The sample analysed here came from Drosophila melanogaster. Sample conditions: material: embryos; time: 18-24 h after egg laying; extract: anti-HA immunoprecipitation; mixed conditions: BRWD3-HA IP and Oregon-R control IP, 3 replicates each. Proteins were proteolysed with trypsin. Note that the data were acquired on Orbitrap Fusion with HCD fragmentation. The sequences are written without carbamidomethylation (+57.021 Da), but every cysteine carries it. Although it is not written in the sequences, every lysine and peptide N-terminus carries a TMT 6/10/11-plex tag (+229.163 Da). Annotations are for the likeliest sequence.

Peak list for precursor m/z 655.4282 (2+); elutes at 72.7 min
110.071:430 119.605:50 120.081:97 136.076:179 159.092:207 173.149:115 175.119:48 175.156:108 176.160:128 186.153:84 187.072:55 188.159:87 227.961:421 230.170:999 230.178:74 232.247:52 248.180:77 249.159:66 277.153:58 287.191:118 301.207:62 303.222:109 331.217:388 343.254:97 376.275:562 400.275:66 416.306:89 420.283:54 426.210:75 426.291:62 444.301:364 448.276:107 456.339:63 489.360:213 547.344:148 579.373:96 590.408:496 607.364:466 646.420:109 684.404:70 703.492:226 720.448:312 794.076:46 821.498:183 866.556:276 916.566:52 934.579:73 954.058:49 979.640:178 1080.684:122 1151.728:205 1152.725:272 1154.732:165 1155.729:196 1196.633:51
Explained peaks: 376.275 = y1 +K, 489.360 = y2 +L, 590.408 = y3 +T, 703.492 = y4 +L, 866.556 = y5 +Y, 979.640 = y6 +L, 331.217 = b1 +T, 444.301 = b2 +L, 607.364 = b3 +Y, 720.448 = b4 +L, 821.498 = b5 +T, 934.579 = b6 +L, 426.291 = b2-H2O, 916.566 = b6-H2O, 303.222 = a1, 416.306 = a2, 579.373 = a3, 646.420 = precursor-H2O++, 249.159 = internal-LY-CO, 277.153 = internal-LY, 136.076 = imm(Y), 230.170 = intact tag
Top candidate: TLYLTLK (0.99)
Mods: only the fixed ones
Precursor error: -0.3 ppm
Explained intensity: 58%
Bonds covered: 6 of 6
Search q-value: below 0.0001
Protein match: Transcription-associated protein 1 (Nipped-A, Q8I8U7)
Residues: 3169-3175
Species: Drosophila melanogaster
Measured neutral mass: 1308.842 Da